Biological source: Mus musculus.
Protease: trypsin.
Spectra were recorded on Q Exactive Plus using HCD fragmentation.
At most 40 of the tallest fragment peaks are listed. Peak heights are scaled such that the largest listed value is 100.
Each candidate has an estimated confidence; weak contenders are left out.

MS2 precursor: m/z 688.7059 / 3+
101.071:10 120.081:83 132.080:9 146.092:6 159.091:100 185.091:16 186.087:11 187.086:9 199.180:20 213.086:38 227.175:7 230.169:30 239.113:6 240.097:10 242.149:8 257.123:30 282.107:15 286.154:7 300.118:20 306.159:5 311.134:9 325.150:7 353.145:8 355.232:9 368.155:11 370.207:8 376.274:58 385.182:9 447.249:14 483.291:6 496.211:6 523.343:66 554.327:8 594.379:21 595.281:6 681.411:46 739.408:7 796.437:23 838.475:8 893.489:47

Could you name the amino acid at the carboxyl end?
It is lysine (K).

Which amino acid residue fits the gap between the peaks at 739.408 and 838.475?
Taking the difference yields 99.067, in agreement with valine (V), residue mass 99.068.

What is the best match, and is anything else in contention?
IIQQAGQVWFPDSAFK(tmt)
Certainty: high, 99%

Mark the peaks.
Imm-W: 159.091
Imm-F: 120.081
y_2: 523.343
y_1: 376.274
y_6: 893.489
y_4: 681.411
int. PD: 213.086
int. QQ: 257.123
tag ion: 230.169
y_5: 796.437
y_3: 594.379
a_2: 199.180
int. PDS: 300.118
int. PD-CO: 185.091
int. PDS-H2O: 282.107
y_6++: 447.249
int. GQ: 186.087
Imm-Q: 101.071
int. QQAG: 385.182
b_3: 355.232
int. IQQ: 370.207
b_8: 838.475
int. IQ: 242.149
b_5: 554.327
int. VW: 286.154
b_7: 739.408
b_2: 227.175
b_4: 483.291

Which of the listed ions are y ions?
y1, y2, y3, y4, y5 and y6.

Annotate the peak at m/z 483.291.
m/z 483.291: b_4, the first 4 residues (IIQQ), charge 1+.